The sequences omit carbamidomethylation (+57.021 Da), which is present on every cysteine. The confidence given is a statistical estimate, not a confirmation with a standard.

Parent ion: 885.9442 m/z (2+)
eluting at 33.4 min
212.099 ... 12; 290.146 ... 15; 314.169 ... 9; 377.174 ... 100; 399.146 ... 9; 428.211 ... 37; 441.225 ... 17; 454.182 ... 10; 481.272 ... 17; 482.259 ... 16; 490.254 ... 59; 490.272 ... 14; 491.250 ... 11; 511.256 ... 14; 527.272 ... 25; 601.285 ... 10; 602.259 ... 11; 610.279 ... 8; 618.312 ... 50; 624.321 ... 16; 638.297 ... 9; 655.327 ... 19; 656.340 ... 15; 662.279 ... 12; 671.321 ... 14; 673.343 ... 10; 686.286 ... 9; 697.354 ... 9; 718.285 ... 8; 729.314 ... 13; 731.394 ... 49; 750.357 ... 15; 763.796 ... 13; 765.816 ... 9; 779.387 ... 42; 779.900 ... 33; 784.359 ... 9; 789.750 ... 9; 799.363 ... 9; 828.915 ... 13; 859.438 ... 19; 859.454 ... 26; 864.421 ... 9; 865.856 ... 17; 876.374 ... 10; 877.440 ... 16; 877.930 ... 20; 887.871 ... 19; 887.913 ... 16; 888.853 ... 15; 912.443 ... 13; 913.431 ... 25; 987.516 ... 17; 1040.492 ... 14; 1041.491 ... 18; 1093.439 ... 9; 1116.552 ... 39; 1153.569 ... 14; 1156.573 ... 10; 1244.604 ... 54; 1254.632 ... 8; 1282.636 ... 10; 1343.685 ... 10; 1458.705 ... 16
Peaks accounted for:
y2: 290.146
y3: 377.174
y4: 490.254
y5: 618.312
y6: 731.394
y7: 859.454
y8: 987.516
y9: 1116.552
y10: 1244.604
y11: 1343.685
y12: 1458.705
y13^2: 779.387
y14^2: 828.915
b4: 428.211
b5: 527.272
b6: 655.327
b8: 912.443
b9: 1040.492
b10: 1153.569
y5-NH3: 601.285
b6-NH3: 638.297
precursor-NH3^2: 877.440
internal VVD: 314.169
b9+i: 1041.491
Putative IDs:
- NVVDVQEQQLQISDR | very high
PTMs: none
Intensity explained: 56%
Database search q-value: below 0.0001
Precursor neutral mass: 1769.874 Da
Stretches of unproven order: D14-R15

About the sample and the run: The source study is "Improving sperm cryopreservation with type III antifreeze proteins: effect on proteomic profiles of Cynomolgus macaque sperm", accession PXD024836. Conditions of this sample: organism: Macaca fascicularis; material: sperm. Cleaved with trypsin. The data come from timsTOF Pro.